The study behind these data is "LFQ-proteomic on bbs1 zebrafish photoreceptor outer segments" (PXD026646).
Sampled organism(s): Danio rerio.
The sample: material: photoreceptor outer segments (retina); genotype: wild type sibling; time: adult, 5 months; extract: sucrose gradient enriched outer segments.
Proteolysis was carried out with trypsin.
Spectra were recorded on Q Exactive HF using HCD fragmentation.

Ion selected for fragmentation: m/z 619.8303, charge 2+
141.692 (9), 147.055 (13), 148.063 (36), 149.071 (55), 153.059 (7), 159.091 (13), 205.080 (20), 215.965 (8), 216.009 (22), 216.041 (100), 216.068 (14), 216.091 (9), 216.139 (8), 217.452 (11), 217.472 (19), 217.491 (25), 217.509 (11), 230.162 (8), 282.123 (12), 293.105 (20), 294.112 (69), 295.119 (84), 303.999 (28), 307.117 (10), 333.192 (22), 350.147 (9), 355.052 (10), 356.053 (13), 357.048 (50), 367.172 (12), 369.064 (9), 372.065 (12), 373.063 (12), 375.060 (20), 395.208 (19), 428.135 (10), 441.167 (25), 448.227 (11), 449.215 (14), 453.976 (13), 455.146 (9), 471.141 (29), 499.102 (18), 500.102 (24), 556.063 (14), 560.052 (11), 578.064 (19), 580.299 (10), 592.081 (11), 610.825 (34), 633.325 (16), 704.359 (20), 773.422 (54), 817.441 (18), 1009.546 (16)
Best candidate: QTHVPLTEWK (prob. 90%)
Calculated mass: 1237.6455 Da
Error: +0.4 ppm
Matched intensity: 16%
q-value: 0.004
From protein: Delta-1-pyrroline-5-carboxylate dehydrogenase, mitochondrial (aldh4a1, Q7SY23)
Species: Danio rerio
Observed mass: 1237.646 Da
Residues whose order the peaks leave open: Q1-T2, P5-E8, W9-K10
Marked peaks: y6 773.422 | precursor-H2O++ 610.825 | y2 333.192 | y8 1009.546 | b4-NH3 449.215 | immonium W 159.091 | b3 367.172 | b4-H2O 448.227 | b3-NH3 350.147